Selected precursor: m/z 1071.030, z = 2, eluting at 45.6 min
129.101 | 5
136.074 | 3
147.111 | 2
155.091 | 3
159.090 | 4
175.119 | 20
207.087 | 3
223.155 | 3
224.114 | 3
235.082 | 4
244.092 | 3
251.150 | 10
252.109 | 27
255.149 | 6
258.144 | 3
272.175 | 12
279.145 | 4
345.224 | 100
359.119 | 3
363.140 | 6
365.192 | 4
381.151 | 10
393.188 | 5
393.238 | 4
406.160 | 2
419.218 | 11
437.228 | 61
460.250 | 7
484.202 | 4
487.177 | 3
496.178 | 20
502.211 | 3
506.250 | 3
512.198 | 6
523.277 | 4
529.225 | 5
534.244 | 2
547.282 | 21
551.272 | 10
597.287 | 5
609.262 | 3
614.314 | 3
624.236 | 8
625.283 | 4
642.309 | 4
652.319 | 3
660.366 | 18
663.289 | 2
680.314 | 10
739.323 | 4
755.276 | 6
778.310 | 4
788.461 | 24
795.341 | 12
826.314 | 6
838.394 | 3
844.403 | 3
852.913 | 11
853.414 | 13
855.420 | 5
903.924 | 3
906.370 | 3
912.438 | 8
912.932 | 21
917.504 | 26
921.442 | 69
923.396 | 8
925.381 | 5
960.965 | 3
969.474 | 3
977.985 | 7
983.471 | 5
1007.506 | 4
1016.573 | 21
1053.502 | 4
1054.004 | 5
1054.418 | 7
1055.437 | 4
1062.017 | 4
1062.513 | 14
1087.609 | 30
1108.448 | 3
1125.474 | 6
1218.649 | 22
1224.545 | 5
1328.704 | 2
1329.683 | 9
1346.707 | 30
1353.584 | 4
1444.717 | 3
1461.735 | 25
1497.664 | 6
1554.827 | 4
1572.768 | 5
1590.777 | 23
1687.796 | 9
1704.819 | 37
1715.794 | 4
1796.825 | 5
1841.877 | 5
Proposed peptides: {"WLHNEDQMAVEKLSDGIR": 0.99}
Modifications: none
Formula: C92H145N27O30S
Share of listed intensity explained: 84%
Backbone bonds with an ion: 16 of 17
Stretches of unproven order: G16-I17
Interpreted peaks:
175.119,y1 +R
345.224,y3 +GI
460.250,y4 +D
547.282,y5 +S
660.366,y6 +L
788.461,y7 +K
917.504,y8 +E
1016.573,y9 +V
1087.609,y10 +A
1218.649,y11 +M
1346.707,y12 +Q
1461.735,y13 +D
1590.777,y14 +E
1704.819,y15 +N
852.913,y15++
1841.877,y16 +H
921.442,y16++
977.985,y17++ +L
437.228,b3 +WLH
551.272,b4 +N
680.314,b5 +E
795.341,b6 +D
923.396,b7 +Q
1125.474,b9 +MA
1224.545,b10 +V
1353.584,b11 +E
1796.825,b15
1328.704,y12-H2O
1329.683,y12-NH3
1444.717,y13-NH3
1572.768,y14-H2O
1687.796,y15-NH3
844.403,y15-NH3++
912.438,y16-H2O++
912.932,y16-NH3++
969.474,y17-NH3++
419.218,b3-H2O
534.244,b4-NH3
663.289,b5-NH3
778.310,b6-NH3
906.370,b7-NH3
1108.448,b9-NH3
272.175,a2
523.277,a4
652.319,a5
1062.017,precursor-H2O++
1062.513,precursor-NH3++
223.155,internal-LH-CO
224.114,internal-HN-CO
244.092,internal-NE
251.150,internal-LH
252.109,internal-HN
258.144,internal-EK
359.119,internal-NED
363.140,internal-HNE-H2O
365.192,internal-LHN
381.151,internal-HNE
487.177,internal-NEDQ
496.178,internal-HNED
159.090,W immonium
853.414,y15++ 13C

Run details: The sample was sourced from Homo sapiens. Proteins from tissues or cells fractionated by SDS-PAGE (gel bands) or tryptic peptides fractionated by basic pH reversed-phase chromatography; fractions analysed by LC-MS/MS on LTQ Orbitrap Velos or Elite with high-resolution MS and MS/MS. The sample: clinical group: histologically normal; time: fetal; material: liver; extract: basic reversed-phase peptide fractionation; method: basic reversed-phase fractionation, LTQ Orbitrap Elite; fraction: 15. Digest: trypsin. Note that fragmentation was by HCD.